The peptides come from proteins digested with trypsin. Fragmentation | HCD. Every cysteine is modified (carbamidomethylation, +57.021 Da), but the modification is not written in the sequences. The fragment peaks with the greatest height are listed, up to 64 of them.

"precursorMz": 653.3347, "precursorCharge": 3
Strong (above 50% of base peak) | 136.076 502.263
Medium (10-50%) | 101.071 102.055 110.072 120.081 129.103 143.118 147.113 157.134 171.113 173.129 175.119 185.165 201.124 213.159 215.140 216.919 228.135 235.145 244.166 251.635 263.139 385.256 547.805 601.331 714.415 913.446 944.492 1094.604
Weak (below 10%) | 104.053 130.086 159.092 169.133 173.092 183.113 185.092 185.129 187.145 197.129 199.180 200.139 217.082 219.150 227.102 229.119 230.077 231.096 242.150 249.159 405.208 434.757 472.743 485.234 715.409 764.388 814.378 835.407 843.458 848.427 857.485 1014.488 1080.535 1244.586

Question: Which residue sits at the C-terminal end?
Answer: The residue is arginine (R).

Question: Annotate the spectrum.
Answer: 175.12 = y1 +R, 405.21 = y3 +TE, 502.26 = y4 +P, 251.64 = y4^2+, 601.33 = y5 +V, 714.42 = y6 +L, 843.46 = y7 +E, 848.43 = y15^2+, 263.14 = b2 +VY, 814.38 = b7, 913.45 = b8 +V, 1014.49 = b9 +T, 1244.59 = b11 +TE, 485.23 = y4-NH3, 235.15 = a2, 157.13 = int LA-CO, 169.13 = int VP-CO, 173.13 = int VT-CO, 183.11 = int VT-H2O, 185.13 = int LA, 185.17 = int LV-CO, 197.13 = int VP, 201.12 = int VT, 213.16 = int LV, 231.10 = int TE, 102.06 = Imm-E, 110.07 = Imm-H, 136.08 = Imm-Y

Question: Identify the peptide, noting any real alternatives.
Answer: VYLADHDVTTELVPTER (almost certain, 99%)

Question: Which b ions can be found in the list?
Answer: b2, b7, b8, b9 and b11.